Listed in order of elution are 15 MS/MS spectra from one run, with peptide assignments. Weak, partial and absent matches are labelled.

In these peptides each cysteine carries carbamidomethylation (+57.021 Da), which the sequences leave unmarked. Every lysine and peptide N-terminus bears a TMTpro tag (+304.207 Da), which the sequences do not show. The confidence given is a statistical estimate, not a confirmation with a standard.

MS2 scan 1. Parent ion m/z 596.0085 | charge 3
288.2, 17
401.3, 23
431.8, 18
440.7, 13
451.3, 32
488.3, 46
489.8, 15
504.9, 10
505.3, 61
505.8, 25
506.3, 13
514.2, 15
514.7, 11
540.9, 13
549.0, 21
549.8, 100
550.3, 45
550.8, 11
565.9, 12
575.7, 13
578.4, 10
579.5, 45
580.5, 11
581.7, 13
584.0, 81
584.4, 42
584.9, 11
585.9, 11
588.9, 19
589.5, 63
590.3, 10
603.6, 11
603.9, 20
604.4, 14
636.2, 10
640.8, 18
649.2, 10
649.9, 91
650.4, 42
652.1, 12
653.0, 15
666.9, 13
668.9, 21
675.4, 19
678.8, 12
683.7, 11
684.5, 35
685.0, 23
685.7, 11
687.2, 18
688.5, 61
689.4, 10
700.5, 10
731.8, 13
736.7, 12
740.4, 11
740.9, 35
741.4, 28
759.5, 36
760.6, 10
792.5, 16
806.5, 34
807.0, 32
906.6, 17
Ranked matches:
- SQGTTTFAVTSILR: 99%
Modifications: only the fixed ones
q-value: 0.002
Peak identities:
- b8++, 549.8
- b10++, 649.9
- y5, 589.5
- y6, 688.5
- b7-H2O++, 505.3
- y4, 488.3
- y7, 759.5
- b11-H2O++, 684.5
- b12-H2O++, 740.9
- b13++, 806.5
- y3, 401.3
- y2, 288.2
- y8, 906.6
- y7 isotope, 760.6
- y6 isotope, 689.4

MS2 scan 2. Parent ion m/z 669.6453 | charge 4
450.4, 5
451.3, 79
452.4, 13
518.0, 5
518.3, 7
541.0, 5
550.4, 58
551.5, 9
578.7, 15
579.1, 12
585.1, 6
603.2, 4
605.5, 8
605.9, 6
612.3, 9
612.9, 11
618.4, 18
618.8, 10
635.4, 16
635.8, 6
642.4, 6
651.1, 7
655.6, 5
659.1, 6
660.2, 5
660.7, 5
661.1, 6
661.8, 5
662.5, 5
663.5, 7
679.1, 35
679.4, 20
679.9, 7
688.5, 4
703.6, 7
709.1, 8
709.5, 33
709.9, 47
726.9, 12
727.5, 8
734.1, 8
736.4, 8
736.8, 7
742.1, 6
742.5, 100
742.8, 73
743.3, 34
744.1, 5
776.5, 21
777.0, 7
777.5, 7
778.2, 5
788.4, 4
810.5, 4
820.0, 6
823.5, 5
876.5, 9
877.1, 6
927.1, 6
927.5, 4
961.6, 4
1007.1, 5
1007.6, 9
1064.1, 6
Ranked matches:
- EELTKNQ(+0.98)VSLTCLVK: 60%
- EELTKN(+0.98)QVSLTCLVK: 35%
The site of the modification is ambiguous.
Peak identities for the first candidate:
- y1, 451.3
- y2, 550.4
- b8++, 776.5
- y1 isotope, 452.4
- b7++, 726.9
- b10++, 876.5
- y2 isotope, 551.5
- y8++, 612.3
- b5++, 605.5
- y10++, 734.1
- y3, 663.5
- b11++, 927.1
- b9++, 820.0
- y4, 823.5
- b12++, 1007.1

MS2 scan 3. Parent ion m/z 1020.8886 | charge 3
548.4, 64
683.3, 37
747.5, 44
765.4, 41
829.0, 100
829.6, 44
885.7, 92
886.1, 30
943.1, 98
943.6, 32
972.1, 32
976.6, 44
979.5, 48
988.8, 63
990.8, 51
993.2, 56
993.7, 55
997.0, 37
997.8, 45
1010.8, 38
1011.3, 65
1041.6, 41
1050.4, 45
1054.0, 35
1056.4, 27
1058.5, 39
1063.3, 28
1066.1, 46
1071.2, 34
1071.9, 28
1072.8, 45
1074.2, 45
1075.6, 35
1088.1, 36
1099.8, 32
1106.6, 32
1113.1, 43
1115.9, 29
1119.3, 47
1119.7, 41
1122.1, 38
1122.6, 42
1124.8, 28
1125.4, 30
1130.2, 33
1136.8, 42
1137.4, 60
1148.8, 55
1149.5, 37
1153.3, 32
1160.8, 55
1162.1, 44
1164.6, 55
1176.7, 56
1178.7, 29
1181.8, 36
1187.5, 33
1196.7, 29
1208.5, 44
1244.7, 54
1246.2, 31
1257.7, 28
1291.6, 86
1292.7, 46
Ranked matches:
- TDKELAVQYLN(+0.98)TFYGCPK: 80%
Peak identities:
- b9++, 829.0
- b11++, 943.1
- b10++, 885.7
- y8, 1291.6
- y2, 548.4
- y7, 1176.7
- b12++, 993.7
- b14++, 1148.8
- y8 isotope, 1292.7
- b8++ or y4-H2O, 747.5
- y4, 765.4
- y6, 1075.6
- b5-NH3, 1178.7

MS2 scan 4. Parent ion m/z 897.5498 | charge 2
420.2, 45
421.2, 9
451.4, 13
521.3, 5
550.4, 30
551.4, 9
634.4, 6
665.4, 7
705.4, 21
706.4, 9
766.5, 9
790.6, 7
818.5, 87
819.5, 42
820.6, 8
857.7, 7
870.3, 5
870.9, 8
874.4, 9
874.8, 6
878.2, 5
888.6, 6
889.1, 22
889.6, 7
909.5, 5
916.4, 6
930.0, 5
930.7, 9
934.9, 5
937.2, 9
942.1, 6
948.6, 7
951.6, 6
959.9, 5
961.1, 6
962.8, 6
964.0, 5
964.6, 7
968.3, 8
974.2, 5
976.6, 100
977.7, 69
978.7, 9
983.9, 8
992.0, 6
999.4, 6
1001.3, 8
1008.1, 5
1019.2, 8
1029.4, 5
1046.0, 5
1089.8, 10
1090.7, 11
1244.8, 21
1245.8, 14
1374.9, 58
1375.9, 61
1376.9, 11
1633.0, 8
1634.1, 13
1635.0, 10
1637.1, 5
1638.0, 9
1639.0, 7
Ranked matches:
- N(+0.98)TLAIPLTDVK: 99%
Modifications: deamidation on N1
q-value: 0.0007
Peak identities:
- y6, 976.6
- b5, 818.5
- y6 isotope, 977.7
- y10 isotope, 1375.9
- y10, 1374.9
- b1, 420.2
- b5 isotope, 819.5
- y2, 550.4
- b4, 705.4
- b9, 1244.8
- b9 isotope, 1245.8
- y1, 451.4
- y7, 1089.8
- b1 isotope, 421.2
- y4, 766.5
- y2 isotope, 551.4
- b4 isotope, 706.4
- a5, 790.6
- y3, 665.4
- b3, 634.4
- precursor-H2O++, 888.6
- b2, 521.3

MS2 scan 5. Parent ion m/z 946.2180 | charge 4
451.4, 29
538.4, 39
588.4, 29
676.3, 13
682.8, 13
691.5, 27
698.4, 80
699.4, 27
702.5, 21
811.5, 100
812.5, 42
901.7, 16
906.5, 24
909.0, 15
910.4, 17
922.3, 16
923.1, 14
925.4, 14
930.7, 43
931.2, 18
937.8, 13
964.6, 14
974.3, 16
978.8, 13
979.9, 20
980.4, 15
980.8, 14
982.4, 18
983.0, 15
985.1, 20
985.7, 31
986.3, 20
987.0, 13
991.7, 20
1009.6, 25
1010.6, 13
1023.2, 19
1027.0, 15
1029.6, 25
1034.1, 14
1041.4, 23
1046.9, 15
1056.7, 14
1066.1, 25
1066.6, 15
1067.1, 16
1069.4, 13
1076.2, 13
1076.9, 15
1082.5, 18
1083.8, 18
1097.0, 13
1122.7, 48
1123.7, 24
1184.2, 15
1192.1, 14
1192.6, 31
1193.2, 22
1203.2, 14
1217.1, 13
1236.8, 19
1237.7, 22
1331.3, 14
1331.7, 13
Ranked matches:
- LAVNCFLNDN(+0.98)GQCQCTSIGAQNTVLCSK: 55%
- LAVNCFLNDNGQCQCTSIGAQNTVLCSK isolated at M+1: 15%
- LAVNCFLNDNGQ(+0.98)CQCTSIGAQNTVLCSK: 5%
- LAVNCFLNDNGQCQCTSIGAQN(+0.98)TVLCSK: 5%
Peak identities for the first candidate:
- y4, 811.5
- y3, 698.4
- b7, 1122.7
- y4 isotope, 812.5
- y2, 538.4
- y1, 451.4
- b3, 588.4
- y10++, 691.5
- y3 isotope, 699.4
- y16++, 1066.1
- b6, 1009.6
- b7 isotope, 1123.7
- b4, 702.5
- y15++, 986.3
- y14++, 922.3
- b18-H2O++, 1192.1
- b6 isotope, 1010.6

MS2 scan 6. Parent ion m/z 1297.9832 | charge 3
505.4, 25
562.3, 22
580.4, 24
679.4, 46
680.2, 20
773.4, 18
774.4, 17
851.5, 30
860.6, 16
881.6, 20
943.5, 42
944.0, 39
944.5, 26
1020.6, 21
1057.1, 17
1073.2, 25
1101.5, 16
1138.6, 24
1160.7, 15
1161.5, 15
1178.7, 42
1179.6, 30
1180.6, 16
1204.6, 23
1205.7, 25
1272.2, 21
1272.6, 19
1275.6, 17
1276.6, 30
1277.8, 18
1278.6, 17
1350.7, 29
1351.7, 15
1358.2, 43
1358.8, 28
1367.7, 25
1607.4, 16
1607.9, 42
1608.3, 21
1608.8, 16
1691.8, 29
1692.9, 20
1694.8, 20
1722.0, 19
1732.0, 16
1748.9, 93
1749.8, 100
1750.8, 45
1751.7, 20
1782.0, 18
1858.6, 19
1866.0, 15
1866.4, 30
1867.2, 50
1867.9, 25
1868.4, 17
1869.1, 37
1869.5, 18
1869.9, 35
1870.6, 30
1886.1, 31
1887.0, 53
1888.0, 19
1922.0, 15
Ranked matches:
- SLGPNSCSANGPGLYLIHGPN(+0.98)LYCYSDVEK: 70%
- SLGPNSCSAN(+0.98)GPGLYLIHGPNLYCYSDVEK: 5%
The site of the modification is ambiguous.
Peak identities for the first candidate:
- y12, 1749.8
- y13, 1887.0
- y3, 679.4
- y12 isotope, 1750.8
- b9, 1178.7
- y13++, 944.0
- b9 isotope, 1179.6
- y8-NH3, 1350.7
- b2, 505.4
- y8, 1367.7
- y16++, 1138.6
- y2, 580.4
- y7, 1204.6
- b3, 562.3
- y26-H2O++, 1608.3
- b7, 1020.6
- y19++, 1272.2
- y28++, 1694.8
- y5 or b15-H2O++, 881.6
- y3 isotope, 680.2
- y13 isotope, 1888.0
- b5, 773.4
- y15++, 1057.1
- b10-NH3, 1275.6
- b27++, 1607.4
- b6, 860.6
- y12-H2O, 1732.0
- y8-NH3 isotope, 1351.7
- b9-H2O, 1160.7

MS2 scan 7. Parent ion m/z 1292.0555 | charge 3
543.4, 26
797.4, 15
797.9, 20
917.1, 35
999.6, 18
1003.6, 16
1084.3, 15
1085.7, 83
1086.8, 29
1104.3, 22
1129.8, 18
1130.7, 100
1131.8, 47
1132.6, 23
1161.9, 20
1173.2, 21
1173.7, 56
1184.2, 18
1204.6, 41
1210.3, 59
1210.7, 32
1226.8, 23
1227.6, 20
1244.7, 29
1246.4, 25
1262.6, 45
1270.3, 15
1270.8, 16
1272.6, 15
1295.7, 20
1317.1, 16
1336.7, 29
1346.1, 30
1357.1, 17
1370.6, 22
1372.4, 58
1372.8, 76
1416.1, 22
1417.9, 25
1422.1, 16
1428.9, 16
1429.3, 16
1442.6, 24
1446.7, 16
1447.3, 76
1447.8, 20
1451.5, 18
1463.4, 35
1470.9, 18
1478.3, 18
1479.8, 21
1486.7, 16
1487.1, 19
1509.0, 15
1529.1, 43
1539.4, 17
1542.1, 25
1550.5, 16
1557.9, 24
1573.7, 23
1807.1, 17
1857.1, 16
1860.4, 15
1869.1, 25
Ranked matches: not identified

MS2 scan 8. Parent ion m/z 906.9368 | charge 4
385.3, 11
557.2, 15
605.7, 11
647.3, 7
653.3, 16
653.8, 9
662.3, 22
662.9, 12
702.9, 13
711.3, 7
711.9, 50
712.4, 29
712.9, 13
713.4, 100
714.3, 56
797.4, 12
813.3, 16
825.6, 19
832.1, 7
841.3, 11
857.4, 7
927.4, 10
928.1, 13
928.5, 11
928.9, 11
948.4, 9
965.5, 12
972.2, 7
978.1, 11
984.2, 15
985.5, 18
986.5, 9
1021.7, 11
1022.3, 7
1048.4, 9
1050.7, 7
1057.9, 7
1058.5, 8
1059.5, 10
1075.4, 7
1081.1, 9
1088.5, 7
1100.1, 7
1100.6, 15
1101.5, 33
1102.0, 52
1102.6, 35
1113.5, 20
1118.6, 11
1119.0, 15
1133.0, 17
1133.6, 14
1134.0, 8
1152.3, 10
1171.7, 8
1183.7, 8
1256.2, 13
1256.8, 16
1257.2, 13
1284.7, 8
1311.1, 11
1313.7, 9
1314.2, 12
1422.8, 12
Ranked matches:
- STCSGDSGGPLVCDGVLQGITSWGSQPCALPR isolated at M+1: 85%
Modifications: only the fixed ones
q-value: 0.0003
Peak identities:
- y6, 713.4
- y6 isotope, 714.3
- y20++, 1102.0
- b12++, 711.9
- b9, 1113.5
- y9, 985.5
- b20++, 1133.0
- b3, 653.3
- b17++, 984.2
- y23++, 1256.2
- b5, 797.4
- b12, 1422.8
- y19++, 1021.7
- b23-H2O++, 1311.1
- y3, 385.3
- y8, 928.5
- y7, 841.3
- b16++, 927.4
- y9 isotope, 986.5
- b18++, 1048.4
- y10, 1171.7
- b21++, 1183.7
- y24++, 1284.7

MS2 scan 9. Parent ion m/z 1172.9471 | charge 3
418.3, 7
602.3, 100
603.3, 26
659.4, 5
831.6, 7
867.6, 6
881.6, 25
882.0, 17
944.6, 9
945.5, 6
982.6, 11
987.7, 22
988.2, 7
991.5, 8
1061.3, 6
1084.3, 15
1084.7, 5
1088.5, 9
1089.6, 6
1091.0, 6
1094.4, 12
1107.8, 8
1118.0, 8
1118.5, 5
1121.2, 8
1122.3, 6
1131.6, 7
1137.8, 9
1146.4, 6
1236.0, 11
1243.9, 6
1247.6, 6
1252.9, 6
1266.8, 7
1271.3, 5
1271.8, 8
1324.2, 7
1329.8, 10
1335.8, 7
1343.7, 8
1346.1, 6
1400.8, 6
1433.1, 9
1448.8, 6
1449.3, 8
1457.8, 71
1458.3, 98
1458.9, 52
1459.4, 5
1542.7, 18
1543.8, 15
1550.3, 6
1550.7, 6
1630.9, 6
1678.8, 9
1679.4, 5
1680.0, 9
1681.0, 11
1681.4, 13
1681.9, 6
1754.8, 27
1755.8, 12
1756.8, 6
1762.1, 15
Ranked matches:
- IIQTALQQEKPDFCFLEEDPGICR isolated at M+1: 90%
Modifications: only the fixed ones
Peak identities:
- y5, 602.3
- b19++, 1457.8
- y14, 1754.8
- y5 isotope, 603.3
- b10++, 881.6
- b12++, 987.7
- y12, 1542.7
- b10, 1762.1
- y12 isotope, 1543.8
- y14 isotope, 1755.8
- y15++, 1094.4
- b9, 1329.8
- b6, 944.6
- y9, 1088.5
- b17++, 1335.8
- b5, 831.6
- b1, 418.3
- b13++, 1061.3
- y9 isotope, 1089.6
- b19-H2O++, 1448.8
- b6 isotope, 945.5
- b16++, 1271.3
- b3, 659.4

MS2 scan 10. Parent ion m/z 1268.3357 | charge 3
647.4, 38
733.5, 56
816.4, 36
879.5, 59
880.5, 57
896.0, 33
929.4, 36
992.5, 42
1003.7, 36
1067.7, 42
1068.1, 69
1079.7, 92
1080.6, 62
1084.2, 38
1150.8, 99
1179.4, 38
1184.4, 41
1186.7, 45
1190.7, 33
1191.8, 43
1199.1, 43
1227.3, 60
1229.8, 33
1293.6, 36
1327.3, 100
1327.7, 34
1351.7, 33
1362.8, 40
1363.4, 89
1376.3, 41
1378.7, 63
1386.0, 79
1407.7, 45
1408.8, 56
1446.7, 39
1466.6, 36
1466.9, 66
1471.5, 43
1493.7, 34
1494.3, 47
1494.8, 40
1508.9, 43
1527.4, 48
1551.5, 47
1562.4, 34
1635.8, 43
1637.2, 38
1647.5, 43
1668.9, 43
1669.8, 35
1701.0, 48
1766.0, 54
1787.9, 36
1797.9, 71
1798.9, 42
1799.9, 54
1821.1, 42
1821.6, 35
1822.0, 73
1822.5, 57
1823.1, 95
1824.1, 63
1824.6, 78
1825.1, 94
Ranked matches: unknown

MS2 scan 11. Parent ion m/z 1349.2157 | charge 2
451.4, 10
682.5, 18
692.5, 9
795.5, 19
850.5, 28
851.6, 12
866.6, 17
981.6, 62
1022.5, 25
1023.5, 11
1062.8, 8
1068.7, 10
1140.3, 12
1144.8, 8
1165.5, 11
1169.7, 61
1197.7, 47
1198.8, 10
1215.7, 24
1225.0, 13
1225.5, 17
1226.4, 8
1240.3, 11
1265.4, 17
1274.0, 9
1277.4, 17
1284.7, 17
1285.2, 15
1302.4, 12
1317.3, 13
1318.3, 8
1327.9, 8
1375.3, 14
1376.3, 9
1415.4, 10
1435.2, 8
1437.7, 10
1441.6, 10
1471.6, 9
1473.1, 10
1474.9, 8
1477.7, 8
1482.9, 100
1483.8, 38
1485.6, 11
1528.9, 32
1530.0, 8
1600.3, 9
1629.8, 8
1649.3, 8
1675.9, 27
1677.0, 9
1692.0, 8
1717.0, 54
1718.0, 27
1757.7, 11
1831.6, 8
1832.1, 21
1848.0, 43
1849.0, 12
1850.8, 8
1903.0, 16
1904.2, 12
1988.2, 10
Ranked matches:
- TLYLADSFPTN(+0.98)FGDSAGALK: 99%
Modifications: deamidation on N11
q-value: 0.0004
Peak identities:
- y12, 1482.9
- b6, 981.6
- y9, 1169.7
- y14, 1717.0
- b8-H2O, 1197.7
- b14, 1848.0
- y12 isotope, 1483.8
- b11, 1528.9
- y6, 850.5
- b12, 1675.9
- y14 isotope, 1718.0
- y8, 1022.5
- b8, 1215.7
- b4, 795.5
- b3, 682.5
- b5, 866.6
- y10, 1284.7
- y16, 1903.0
- y16 isotope, 1904.2
- y6 isotope, 851.6
- b14 isotope, 1849.0
- y8 isotope, 1023.5
- b7, 1068.7
- b8-H2O isotope, 1198.8
- y1, 451.4
- b12 isotope, 1677.0
- y4, 692.5
- b11 isotope, 1530.0
- y13, 1629.8

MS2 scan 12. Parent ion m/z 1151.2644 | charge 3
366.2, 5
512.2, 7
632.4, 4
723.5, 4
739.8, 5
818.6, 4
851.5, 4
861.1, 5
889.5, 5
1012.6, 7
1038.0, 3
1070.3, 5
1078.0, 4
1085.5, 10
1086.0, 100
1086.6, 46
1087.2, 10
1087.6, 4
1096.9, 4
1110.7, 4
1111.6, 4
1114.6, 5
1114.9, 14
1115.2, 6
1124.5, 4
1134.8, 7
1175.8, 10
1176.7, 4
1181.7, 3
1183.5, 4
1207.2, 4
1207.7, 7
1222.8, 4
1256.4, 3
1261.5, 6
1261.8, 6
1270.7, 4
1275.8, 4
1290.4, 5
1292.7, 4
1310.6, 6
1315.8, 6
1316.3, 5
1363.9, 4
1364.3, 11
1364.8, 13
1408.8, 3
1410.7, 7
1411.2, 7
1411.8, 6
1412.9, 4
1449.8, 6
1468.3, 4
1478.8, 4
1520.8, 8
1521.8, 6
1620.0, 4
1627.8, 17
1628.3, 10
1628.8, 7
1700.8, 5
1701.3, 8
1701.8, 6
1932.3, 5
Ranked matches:
- LVN(+0.98)SVAGCADDALAGLVACNPNLQLLQGHR: 85%
Modifications: deamidation on N3
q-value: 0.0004
Peak identities:
- y10, 1175.8
- y13, 1520.8
- y27++, 1410.7
- y12, 1449.8
- b15-H2O, 1701.8
- y13 isotope, 1521.8
- b6, 889.5
- y28++, 1468.3
- b12, 1478.8
- b5, 818.6
- y14, 1620.0
- y6, 723.5
- b3, 632.4
- y10 isotope, 1176.7
- b10, 1292.7

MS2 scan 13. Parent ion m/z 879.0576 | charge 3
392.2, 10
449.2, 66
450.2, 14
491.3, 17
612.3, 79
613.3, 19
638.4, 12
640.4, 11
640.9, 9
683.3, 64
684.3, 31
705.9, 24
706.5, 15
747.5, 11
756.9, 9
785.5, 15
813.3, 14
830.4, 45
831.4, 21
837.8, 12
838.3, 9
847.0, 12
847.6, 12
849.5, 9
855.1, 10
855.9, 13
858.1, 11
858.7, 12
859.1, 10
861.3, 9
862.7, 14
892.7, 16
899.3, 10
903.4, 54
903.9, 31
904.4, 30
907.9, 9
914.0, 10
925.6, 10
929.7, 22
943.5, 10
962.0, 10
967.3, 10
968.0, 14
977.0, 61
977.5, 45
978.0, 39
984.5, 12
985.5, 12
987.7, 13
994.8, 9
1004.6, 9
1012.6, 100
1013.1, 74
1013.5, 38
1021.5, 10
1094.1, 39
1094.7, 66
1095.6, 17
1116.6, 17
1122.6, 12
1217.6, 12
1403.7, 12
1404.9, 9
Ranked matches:
- WFFN(+0.98)SETGECELFAYGGCR: 75%
Peak identities:
- b14++, 1012.6
- y5, 612.3
- y4, 449.2
- y6, 683.3
- b13++, 977.0
- b12++, 903.4
- y7, 830.4
- b15++, 1094.1
- y6 isotope, 684.3
- y7 isotope, 831.4
- y5 isotope, 613.3
- b1, 491.3
- b6, 1116.6
- b3, 785.5
- y4 isotope, 450.2
- b13-H2O++, 968.0
- y7-NH3, 813.3
- b16++, 1122.6
- b7, 1217.6
- b9, 1403.7
- b11++, 847.0
- b2, 638.4
- y8, 943.5
- y3, 392.2
- b9 isotope, 1404.9

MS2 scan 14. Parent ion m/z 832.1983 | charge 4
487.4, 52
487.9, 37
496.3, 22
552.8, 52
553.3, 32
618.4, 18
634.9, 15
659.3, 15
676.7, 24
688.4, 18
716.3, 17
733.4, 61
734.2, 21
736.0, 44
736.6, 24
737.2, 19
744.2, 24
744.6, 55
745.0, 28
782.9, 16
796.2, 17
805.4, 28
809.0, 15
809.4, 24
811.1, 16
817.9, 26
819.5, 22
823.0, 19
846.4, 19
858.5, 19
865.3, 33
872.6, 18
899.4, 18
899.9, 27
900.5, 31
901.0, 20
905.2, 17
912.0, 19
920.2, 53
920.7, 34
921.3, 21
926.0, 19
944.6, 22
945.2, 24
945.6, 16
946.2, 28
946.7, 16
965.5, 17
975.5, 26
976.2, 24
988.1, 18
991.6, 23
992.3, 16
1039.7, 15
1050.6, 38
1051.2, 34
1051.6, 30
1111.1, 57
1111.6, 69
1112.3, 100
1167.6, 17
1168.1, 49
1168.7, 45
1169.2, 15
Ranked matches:
- LQGTTSVLGDVQLTVASSNVGFIDTDQVR isolated at M+1: 80%
- LQGTTSVLGDVQLTVASSN(+0.98)VGFIDTDQVR: 10%
A deamidated peptide is hard to tell from a heavier isotope of the unmodified one.
Peak identities for the first candidate:
- y6, 733.4
- y21++, 1111.1
- y22++, 1168.1
- y9, 1050.6
- b5, 805.4
- y18++ or y8-H2O, 975.5
- b7, 991.6
- b16++, 944.6
- y6 isotope, 734.2
- y7, 846.4
- y5, 618.4
- b17++, 988.1

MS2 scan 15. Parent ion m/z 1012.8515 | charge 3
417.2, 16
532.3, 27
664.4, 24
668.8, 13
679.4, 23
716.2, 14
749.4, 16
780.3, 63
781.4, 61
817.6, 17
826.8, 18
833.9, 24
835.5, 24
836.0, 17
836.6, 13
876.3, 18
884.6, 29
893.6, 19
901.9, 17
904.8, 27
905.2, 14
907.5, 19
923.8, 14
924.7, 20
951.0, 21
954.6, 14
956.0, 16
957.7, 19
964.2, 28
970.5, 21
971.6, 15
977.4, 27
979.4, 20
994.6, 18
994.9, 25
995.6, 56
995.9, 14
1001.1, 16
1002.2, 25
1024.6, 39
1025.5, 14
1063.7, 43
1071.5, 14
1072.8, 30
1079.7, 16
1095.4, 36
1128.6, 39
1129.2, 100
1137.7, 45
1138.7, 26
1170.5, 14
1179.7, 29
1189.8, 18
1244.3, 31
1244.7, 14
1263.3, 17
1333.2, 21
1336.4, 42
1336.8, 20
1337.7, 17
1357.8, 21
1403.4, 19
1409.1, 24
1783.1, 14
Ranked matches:
- GVYITSVLSEDNSIQTMITFDQGGR isolated at M+1: 75%
- GVYITSVLSEDN(+0.98)SIQTMITFDQGGR: 10%
A deamidated peptide is hard to tell from a heavier isotope of the unmodified one.
Peak identities for the first candidate:
- y7, 780.3
- b8, 1137.7
- b18++, 1128.6
- b7, 1024.6
- y5, 532.3
- b8 isotope, 1138.7
- b13++, 835.5
- y6, 679.4
- b6-H2O, 907.5
- y8, 893.6
- b15++, 956.0
- y4, 417.2
- b14, 1783.1
- b7 isotope, 1025.5

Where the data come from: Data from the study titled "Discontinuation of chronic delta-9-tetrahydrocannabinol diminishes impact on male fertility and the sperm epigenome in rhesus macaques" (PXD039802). Species of origin: Macaca mulatta. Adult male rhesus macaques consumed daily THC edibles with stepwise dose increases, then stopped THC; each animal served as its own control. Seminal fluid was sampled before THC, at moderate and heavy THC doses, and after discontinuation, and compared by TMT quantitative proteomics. Conditions of this sample: run type: fraction series; material: seminal fluid; mixed conditions: pre-THC, moderate THC, heavy THC and post-discontinuation samples plus pooled reference. Enzyme: trypsin. These spectra were measured on Orbitrap Fusion. Fragment tolerance: 0.5 m/z.